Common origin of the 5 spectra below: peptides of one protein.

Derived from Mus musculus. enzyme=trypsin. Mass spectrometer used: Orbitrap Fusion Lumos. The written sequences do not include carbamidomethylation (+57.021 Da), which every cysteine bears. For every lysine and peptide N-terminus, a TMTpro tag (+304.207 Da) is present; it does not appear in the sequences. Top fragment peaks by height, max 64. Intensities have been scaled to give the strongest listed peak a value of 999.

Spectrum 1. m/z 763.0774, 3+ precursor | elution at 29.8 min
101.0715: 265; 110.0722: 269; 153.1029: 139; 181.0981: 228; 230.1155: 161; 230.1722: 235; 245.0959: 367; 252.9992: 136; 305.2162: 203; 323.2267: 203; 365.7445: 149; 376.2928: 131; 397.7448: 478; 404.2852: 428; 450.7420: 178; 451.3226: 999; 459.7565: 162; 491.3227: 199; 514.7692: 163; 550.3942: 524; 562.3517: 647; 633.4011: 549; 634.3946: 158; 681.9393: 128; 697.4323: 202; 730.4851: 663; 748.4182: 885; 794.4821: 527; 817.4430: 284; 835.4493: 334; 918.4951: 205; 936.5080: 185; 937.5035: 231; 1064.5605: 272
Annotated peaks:
m/z 451.32: y1 +K
m/z 550.39: y2 +V
m/z 697.43: y3 +M[+15.9949]
m/z 794.48: y4 +P
m/z 397.74: y4++
m/z 404.29: b1 +V
m/z 491.32: b2 +S
m/z 562.35: b3 +A
m/z 633.40: b4 +A
m/z 748.42: b5 +D
m/z 835.45: b6 +S
m/z 936.51: b7 +T
m/z 1064.56: b8 +Q
m/z 730.49: y4-CH4SO
m/z 365.74: y4-CH4SO++
m/z 817.44: b6-H2O
m/z 918.50: b7-H2O
m/z 376.29: a1
m/z 230.12: internal TQ
m/z 245.10: internal PM[+15.9949]
m/z 101.07: imm. Q
m/z 305.22: intact tag
Sequence: VSAADSTQVDGGTPM[+15.9949]VK
Certainty: 0.99

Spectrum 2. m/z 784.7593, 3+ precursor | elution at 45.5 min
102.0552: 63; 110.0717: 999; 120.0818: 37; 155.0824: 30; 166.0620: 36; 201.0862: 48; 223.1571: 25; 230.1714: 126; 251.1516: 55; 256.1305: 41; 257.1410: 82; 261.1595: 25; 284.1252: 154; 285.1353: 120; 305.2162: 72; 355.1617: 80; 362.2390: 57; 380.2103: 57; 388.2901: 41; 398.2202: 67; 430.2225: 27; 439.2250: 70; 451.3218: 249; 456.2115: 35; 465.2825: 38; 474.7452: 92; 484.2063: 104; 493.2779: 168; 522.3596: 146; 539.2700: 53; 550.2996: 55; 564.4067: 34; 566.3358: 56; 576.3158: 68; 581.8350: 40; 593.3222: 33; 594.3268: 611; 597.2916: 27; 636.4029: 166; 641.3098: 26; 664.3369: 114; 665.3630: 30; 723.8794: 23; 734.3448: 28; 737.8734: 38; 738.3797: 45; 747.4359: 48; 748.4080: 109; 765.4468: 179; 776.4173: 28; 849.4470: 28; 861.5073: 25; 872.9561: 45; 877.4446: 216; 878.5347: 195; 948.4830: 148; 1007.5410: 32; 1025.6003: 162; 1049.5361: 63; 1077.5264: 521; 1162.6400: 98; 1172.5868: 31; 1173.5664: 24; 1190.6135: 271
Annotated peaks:
m/z 451.32: y1 +K
m/z 522.36: y2 +A
m/z 636.40: y3 +N
m/z 765.45: y4 +E
m/z 878.53: y5 +L
m/z 1025.60: y6 +F
m/z 581.84: y7++ +H
m/z 362.24: b1 +G
m/z 493.28: b2 +M
m/z 594.33: b3 +T
m/z 748.41: b5 +PG
m/z 877.44: b6 +E
m/z 948.48: b7 +A
m/z 1077.53: b8 +E
m/z 1190.61: b9 +I
m/z 664.34: b10++ +H
m/z 737.87: b11++ +F
m/z 747.44: y4-H2O
m/z 861.51: y5-NH3
m/z 576.32: b3-H2O
m/z 465.28: a2
m/z 566.34: a3
m/z 849.45: a6
m/z 1049.54: a8
m/z 155.08: internal PG
m/z 201.09: internal EA
m/z 223.16: internal IH-CO
m/z 251.15: internal IH
m/z 256.13: internal TPG
m/z 257.14: internal HF-CO
m/z 261.16: internal FL
m/z 284.13: internal PGE
m/z 285.14: internal HF
m/z 355.16: internal PGEA
m/z 398.22: internal IHF
m/z 484.21: internal PGEAE
m/z 597.29: internal PGEAEI
m/z 102.06: imm. E
m/z 110.07: imm. H
m/z 120.08: imm. F
m/z 305.22: intact tag
m/z 738.38: b11++ M+1
Sequence: GMTPGEAEIHFLENAK
Certainty: 0.99

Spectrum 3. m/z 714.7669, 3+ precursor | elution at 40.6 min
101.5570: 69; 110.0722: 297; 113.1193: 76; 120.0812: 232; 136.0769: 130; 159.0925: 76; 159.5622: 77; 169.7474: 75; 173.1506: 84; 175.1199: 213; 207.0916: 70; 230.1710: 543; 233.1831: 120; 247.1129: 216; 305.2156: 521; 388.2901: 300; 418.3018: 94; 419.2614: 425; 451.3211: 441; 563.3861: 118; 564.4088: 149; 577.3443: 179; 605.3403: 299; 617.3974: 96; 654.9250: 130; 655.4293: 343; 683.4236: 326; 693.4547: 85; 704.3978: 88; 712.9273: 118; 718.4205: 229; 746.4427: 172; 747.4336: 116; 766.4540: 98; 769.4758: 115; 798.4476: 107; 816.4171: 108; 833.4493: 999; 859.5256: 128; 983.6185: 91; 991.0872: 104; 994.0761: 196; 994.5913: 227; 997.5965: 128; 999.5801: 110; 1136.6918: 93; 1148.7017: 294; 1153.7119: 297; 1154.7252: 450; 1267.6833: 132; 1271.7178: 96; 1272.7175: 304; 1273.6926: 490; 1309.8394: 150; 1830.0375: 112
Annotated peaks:
m/z 451.32: y1 +K
m/z 564.41: y2 +I
m/z 693.45: y3 +E
m/z 563.39: y4++ +K
m/z 1309.84: y6 +PS
m/z 655.43: y6++
m/z 712.93: y7++ +D
m/z 769.48: y8++ +L
m/z 419.26: b1 +N
m/z 605.34: b2 +W
m/z 718.42: b3 +L
m/z 833.45: b4 +D
m/z 816.42: b4-NH3
m/z 577.34: a2
m/z 617.40: internal PSK
m/z 746.44: internal PSKE
m/z 859.53: internal PSKEI
m/z 159.09: imm. W
m/z 305.22: intact tag
Sequence: NWLDPSKEIK
Certainty: 0.99

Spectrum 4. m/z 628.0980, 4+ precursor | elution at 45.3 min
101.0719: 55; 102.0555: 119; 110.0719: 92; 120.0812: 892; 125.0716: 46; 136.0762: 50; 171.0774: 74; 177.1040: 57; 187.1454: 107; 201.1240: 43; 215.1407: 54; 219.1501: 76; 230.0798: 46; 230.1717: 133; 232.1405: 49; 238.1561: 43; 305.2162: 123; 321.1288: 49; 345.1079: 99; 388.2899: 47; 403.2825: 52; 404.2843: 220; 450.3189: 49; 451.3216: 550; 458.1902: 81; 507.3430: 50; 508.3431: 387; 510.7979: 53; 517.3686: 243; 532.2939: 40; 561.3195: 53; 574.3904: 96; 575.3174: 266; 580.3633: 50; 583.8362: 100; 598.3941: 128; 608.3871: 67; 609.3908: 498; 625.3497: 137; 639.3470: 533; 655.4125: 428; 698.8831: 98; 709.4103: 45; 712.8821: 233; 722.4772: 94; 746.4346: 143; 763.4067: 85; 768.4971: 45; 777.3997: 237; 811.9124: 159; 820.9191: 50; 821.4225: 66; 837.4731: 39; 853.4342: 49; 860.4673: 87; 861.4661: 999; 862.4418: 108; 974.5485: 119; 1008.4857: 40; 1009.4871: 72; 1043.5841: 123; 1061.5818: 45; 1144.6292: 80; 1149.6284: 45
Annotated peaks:
m/z 451.32: y1 +K
m/z 598.39: y2 +F
m/z 655.41: y3 +G
m/z 768.50: y4 +I
m/z 510.80: b6++
m/z 1149.63: b7 +E
m/z 575.32: b7++
m/z 639.35: b8++ +Q
m/z 712.88: b9++ +F
m/z 777.40: b10++ +E
m/z 820.92: b11++ +S
m/z 811.91: b11-H2O++
m/z 862.44: b12-H2O++
m/z 187.15: internal TI-CO
m/z 215.14: internal TI
m/z 101.07: imm. Q
m/z 102.06: imm. E
m/z 120.08: imm. F
m/z 136.08: imm. Y
m/z 305.22: intact tag
m/z 821.42: b11++ M+1
Sequence: IRPGEYEQFESTIGFK
Certainty: 0.99

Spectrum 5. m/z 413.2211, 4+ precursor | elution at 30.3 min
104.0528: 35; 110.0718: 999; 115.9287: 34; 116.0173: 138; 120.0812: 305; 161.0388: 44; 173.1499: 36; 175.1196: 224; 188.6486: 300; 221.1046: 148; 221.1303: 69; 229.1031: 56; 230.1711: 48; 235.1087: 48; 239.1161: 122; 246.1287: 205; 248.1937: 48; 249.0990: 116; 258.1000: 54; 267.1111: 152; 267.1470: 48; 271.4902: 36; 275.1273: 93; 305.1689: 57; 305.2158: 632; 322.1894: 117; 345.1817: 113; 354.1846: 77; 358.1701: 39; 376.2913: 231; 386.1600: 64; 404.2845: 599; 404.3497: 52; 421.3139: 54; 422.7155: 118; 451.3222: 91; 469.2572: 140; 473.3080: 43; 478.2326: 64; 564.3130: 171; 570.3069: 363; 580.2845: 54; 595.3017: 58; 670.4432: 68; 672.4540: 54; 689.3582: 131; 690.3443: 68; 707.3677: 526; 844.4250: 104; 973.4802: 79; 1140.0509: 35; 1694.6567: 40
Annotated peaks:
m/z 175.12: y1 +R
m/z 322.19: y2 +F
m/z 469.26: y3 +F
m/z 570.31: y4 +T
m/z 707.37: y5 +H
m/z 354.18: y5++
m/z 844.43: y6 +H
m/z 422.72: y6++
m/z 973.48: y7 +E
m/z 404.28: b1 +V
m/z 564.31: b2 +C
m/z 689.36: y5-H2O
m/z 690.34: y5-NH3
m/z 345.18: y5-H2O++
m/z 478.23: y7-H2O++
m/z 376.29: a1
m/z 221.10: internal HT-H2O
m/z 239.12: internal HT
m/z 249.10: internal EH-H2O
m/z 267.11: internal EH
m/z 275.13: internal HH
m/z 110.07: imm. H
m/z 120.08: imm. F
m/z 305.22: intact tag
Sequence: VCIEHHTFFR
Certainty: 0.99

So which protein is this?
Band 4.1-like protein 1 (Epb41l1, Q9Z2H5).

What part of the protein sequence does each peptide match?
NWLDPSKEIK (150-159), GMTPGEAEIHFLENAK (263-278), IRPGEYEQFESTIGFK (338-353), VCIEHHTFFR (366-375), VSAADSTQVDGGTPMVK (720-736).

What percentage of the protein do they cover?
8% coverage, from 69 of 879 residues.